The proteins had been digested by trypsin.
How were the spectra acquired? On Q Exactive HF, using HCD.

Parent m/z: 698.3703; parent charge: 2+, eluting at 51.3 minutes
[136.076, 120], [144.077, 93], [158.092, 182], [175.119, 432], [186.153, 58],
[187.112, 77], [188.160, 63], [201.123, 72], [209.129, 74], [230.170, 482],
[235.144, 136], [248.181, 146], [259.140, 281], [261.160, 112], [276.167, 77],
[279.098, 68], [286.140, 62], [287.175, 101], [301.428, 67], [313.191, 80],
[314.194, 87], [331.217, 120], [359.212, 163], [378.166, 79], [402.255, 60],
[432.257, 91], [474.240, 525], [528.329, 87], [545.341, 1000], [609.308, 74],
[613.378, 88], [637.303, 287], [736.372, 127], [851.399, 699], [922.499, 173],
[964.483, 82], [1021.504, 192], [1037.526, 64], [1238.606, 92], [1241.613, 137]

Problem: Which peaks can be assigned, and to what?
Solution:
y1	175.119
y2	276.167
y4	432.257
y5	545.341
y8	922.499
y9	1037.526
b1	359.212
b2	474.240
b3	637.303
b4	736.372
b5	851.399
b6	964.483
b7	1021.504
y1-NH3	158.092
y2-NH3	259.140
a1	331.217
a3	609.308
internal VT	201.123
internal DY	279.098
internal DLG	286.140
internal DYV	378.166
imm(Y)	136.076
tag ion	230.170

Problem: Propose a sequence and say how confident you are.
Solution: (tmt)-EDYVDLGVTR
Assignment confidence: almost certain
Alternatives: none close

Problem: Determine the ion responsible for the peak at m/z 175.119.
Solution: m/z 175.119 represents y1, namely the last residue (R), charge 1+.

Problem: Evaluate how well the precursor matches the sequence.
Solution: Theory gives m/z 698.3695; the error is then +1.1 ppm.

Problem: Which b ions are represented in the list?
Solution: b1, b2, b3, b4, b5, b6 and b7.

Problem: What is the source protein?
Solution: SH3 and multiple ankyrin repeat domains protein 1 (Shank1, D3YZU1), residues 2141 to 2150.